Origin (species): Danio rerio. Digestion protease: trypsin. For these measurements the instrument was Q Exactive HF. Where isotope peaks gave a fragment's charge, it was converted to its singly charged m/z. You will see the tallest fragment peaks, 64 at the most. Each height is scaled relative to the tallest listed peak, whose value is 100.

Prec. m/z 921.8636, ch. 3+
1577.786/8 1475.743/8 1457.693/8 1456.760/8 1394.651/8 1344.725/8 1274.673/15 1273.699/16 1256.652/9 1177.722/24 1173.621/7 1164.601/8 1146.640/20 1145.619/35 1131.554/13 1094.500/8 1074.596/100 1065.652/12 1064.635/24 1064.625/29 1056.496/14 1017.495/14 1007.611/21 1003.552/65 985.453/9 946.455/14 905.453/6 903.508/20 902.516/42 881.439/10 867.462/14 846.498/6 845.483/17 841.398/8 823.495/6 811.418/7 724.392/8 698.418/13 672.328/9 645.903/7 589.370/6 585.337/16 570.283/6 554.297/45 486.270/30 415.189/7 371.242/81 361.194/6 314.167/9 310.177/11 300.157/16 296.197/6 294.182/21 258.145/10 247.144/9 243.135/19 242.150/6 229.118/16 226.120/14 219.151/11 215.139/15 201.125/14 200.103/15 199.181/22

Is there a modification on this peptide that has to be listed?
None to report.

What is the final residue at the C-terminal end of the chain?
Arginine [R].

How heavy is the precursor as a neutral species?
Multiplying (m/z − 1.00728) by 3 gives a neutral mass of 2762.569 Da.

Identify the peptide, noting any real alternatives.
EILKPEIAIGLLEAQAATGFIVDPVR
Confidence in the match: very strong, 99%
Close rivals: none

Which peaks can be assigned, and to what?
371.242: y3; 486.270: y4; 585.337: y5; 698.418: y6; 845.483: y7; 902.516: y8; 1003.552: y9; 1074.596: y10; 1145.619: y11; 1273.699: y12; 1344.725: y13; 243.135: b2; 823.495: b7; 1007.611: b9; 1064.635: b10; 1177.722: b11; 589.370: b11++; 645.903: b12++; 1256.652: y12-NH3; 1456.760: y14-NH3; 215.139: a2; 200.103: int(AQ); 242.150: int(AIG)